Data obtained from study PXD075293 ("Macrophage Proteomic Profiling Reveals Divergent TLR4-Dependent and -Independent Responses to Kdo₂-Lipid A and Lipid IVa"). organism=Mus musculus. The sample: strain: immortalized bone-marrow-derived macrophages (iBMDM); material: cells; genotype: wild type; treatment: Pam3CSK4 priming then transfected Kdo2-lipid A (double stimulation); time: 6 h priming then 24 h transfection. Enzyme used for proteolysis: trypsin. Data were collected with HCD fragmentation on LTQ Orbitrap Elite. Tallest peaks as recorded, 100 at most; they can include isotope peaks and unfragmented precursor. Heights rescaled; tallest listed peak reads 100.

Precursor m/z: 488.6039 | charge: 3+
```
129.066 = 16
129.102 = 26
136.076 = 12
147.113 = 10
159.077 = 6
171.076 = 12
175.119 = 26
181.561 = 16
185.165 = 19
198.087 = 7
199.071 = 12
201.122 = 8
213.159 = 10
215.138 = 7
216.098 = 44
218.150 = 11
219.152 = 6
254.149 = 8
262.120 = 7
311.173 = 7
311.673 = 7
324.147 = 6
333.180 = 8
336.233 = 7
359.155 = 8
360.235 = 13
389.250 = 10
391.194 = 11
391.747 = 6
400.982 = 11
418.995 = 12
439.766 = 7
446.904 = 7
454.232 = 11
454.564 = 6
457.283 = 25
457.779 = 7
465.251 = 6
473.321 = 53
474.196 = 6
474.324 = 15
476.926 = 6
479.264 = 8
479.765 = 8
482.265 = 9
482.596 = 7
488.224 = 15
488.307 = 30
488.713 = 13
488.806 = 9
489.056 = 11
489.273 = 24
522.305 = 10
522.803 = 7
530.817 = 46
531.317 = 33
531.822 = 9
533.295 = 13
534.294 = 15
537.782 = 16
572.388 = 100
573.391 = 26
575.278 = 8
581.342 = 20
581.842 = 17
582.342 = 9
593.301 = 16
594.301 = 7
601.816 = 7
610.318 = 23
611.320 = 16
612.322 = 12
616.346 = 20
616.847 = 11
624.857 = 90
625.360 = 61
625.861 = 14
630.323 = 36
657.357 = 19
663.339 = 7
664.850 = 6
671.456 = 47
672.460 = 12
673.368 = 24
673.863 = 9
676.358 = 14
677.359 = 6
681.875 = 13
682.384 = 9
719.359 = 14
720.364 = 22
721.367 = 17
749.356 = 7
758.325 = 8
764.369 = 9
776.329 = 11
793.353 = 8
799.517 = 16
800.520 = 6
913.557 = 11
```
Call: TNSTFNQVVLK[Carbamidomethyl]R
Posterior probability: 90%
Formula: C63H106N20O20
Monoisotopic mass: 1462.7892 Da
Bond coverage: 11 of 11
Source protein: Large ribosomal subunit protein eL18 (Rpl18, P35980)
Position in protein: 39-50
Residues whose order the peaks leave open: none
Annotated peaks: y4 (572.39), y10^2 (624.86), y10^2 M+1 (625.36), y3 (473.32), y5 (671.46), y8^2 (530.82), b2 (216.10), y8^2 M+1 (531.32), y4 M+1 (573.39), y1 (175.12), y7^2 (457.28), y11-17^2 (673.37), y10-17^2 (616.35), y9^2 (581.34), int. VL-28 (185.17), y9^2 M+1 (581.84), y6 (799.52), y3 M+1 (474.32), y10^2 M+2 (625.86), y11^2 (681.88), y2 (360.24), y5 M+1 (672.46), b2-17 (199.07), b7-17 (776.33), y7 (913.56), y10-17^2 M+1 (616.85), y8-17^2 (522.31), int. VL (213.16), y9^2 M+2 (582.34), y8^2 M+2 (531.82), b7 (793.35), int. FN (262.12), y8-17^2 M+1 (522.80), b2-18 (198.09), y5^2 (336.23), y6-17^2 (391.75), y6 M+1 (800.52)